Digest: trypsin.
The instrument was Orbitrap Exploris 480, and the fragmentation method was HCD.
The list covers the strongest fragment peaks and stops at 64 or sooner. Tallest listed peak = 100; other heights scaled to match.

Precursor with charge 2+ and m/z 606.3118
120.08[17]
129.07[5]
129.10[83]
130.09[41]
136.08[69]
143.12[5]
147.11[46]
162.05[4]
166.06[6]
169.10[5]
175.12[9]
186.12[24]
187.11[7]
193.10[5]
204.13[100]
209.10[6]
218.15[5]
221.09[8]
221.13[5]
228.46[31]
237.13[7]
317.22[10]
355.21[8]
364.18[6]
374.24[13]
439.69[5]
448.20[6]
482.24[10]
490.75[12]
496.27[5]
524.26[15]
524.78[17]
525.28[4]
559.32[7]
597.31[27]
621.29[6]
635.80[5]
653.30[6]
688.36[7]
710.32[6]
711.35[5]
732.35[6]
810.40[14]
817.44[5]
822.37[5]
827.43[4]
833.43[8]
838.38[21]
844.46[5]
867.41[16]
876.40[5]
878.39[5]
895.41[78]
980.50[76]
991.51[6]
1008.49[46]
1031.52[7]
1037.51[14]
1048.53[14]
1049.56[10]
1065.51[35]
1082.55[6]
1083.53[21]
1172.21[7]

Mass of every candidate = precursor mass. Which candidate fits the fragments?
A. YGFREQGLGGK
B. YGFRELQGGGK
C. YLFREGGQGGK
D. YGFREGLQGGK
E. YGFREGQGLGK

Option E. How many b and y ions match? 15 for A, 13 for B, 6 for C, 14 for D and 18 for E.

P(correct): 99%
Peak identities: 120.08: F immonium; 129.10: y1-H2O; 130.09: y1-NH3; 136.08: Y immonium; 147.11: y1; 186.12: y2-H2O; 187.11: y2-NH3; 193.10: a2; 204.13: y2; 221.09: b2; 317.22: y3; 374.24: y4; 439.69: b8-NH3++; 448.20: b8++; 496.27: y9++; 524.26: b4; 524.78: y10++; 559.32: y6; 597.31: precursor-H2O++; 653.30: b5; 688.36: y7; 710.32: b6; 838.38: b7; 844.46: y8; 867.41: a8; 895.41: b8; 980.50: a9; 1008.49: b9; 1031.52: y10-NH3; 1037.51: a10; 1065.51: b10